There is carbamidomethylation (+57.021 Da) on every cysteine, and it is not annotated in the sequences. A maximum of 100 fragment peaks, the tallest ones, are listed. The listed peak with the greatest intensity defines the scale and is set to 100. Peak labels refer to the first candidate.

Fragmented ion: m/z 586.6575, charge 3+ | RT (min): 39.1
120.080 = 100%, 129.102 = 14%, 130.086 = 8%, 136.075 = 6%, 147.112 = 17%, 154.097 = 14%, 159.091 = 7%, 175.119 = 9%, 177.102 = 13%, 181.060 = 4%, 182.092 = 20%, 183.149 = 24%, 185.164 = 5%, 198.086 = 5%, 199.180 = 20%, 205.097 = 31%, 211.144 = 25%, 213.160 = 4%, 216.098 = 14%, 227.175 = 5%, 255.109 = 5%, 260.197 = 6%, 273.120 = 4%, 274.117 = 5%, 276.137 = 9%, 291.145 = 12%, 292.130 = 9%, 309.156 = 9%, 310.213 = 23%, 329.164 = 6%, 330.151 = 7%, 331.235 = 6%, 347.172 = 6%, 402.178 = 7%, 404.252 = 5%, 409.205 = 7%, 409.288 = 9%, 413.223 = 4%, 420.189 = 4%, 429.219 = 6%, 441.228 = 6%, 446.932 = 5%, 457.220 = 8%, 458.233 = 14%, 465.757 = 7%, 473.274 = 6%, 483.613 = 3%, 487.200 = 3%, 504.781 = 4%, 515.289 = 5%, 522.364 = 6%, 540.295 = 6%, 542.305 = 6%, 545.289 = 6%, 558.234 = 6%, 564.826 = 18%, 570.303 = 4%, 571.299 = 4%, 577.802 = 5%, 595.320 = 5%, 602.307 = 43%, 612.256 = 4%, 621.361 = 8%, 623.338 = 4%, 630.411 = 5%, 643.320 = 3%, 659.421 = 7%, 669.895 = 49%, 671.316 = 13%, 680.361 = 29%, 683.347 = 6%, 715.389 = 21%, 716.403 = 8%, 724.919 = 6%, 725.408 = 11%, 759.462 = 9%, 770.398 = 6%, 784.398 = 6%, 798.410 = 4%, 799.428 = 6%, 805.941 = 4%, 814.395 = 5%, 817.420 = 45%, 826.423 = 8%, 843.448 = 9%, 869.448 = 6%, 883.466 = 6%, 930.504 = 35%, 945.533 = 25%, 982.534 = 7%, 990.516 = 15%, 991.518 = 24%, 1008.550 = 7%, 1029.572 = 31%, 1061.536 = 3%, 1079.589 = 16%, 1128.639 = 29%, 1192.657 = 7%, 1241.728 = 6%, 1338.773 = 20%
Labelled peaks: 147.11 -> y1+ +K; 260.20 -> y2+ +I; 331.24 -> y3+ +A; 623.34 -> y5+ +YE; 680.36 -> y6+ +G; 817.42 -> y7+ +H; 930.50 -> y8+ +L; 465.76 -> y8++; 1029.57 -> y9+ +V; 515.29 -> y9++; 1128.64 -> y10+ +V; 564.83 -> y10++; 1241.73 -> y11+ +I; 621.36 -> y11++; 1338.77 -> y12+ +P; 669.90 -> y12++; 805.94 -> y15++ +GSQ; 205.10 -> b2+ +FG; 292.13 -> b3+ +S; 420.19 -> b4+ +Q; 129.10 -> y1-H2O+; 130.09 -> y1-NH3+; 724.92 -> y13-H2O++; 725.41 -> y13-NH3++; 274.12 -> b3-H2O+; 402.18 -> b4-H2O+; 177.10 -> a2+; 183.15 -> internal-PI-CO; 185.16 -> internal-IV-CO; 198.09 -> internal-SQ-H2O; 211.14 -> internal-PI; 213.16 -> internal-IV; 216.10 -> internal-SQ; 255.11 -> internal-GSQ-H2O; 273.12 -> internal-GSQ; 310.21 -> internal-PIV; 522.36 -> internal-PIVVL; 659.42 -> internal-PIVVLH; 120.08 -> immonium F; 136.08 -> immonium Y
Leading candidate: FGSQPIVVLHGYEAIK [firm]
Calculated monoisotopic mass: 1756.9512 Da; Precursor mass error: -0.3 ppm; Observed mass: 1756.951 Da; Termini: one end was not made by the enzyme; Residues whose order the peaks leave open: Y12-E13

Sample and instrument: Source organism: Mus musculus. The sample: material: liver; extract: carbamyl-lysine peptide immunoenrichment. The peptides come from proteins digested with trypsin. Acquisition details: instrument Orbitrap Fusion Lumos, fragmentation HCD.